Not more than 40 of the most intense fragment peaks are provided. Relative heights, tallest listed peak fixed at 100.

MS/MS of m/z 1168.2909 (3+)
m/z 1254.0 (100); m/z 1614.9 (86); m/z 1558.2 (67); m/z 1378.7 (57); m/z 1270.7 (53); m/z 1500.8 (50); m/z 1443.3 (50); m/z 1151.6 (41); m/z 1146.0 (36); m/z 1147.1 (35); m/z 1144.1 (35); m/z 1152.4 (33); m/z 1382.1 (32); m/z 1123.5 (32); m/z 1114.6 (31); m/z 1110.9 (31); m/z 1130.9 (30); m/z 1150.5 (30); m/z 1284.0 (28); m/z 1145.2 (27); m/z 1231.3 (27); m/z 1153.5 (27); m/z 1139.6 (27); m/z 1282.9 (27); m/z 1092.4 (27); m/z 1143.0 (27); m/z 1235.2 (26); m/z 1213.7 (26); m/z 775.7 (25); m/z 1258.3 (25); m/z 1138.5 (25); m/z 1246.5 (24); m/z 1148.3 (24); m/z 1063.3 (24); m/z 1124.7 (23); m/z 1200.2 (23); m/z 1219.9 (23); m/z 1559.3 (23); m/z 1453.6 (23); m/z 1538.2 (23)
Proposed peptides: {"FKLDDESEAETILVEVFGVKPELDELIGLVR": 0.90}
Modified residues: none; Elemental formula: C159H256N36O52; Precursor mass error: +0.4 ppm; Matched intensity: 27%; Protein match: C2 domain-containing protein (SELMODRAFT_438513, D8QWG2); Protein positions: 150-180; Taxon: Selaginella moellendorffii; Measured neutral mass: 3501.851 Da; Order taken from the database: F1-L3, D5-A9, E10-I12, L13-F17, G18-V19, P21-R31
Fragment annotation: y11 at 1254.0, y28^2 at 1558.2, y25^2 or b12 at 1378.7, y27^2 at 1500.8, y12 at 1382.1, y22^2 at 1235.2, y19^2 at 1063.3, y14 at 1538.2

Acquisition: The sample was obtained from Selaginella moellendorffii. Conditions of this sample: run type: fraction series; material: green tissue; extract: native protein extract, size exclusion chromatography; fraction: SEC fraction 23. The digest was prepared with trypsin. Acquisition instrument: Orbitrap Fusion Lumos. Fragments were measured at unit resolution, so match them within 0.5 m/z.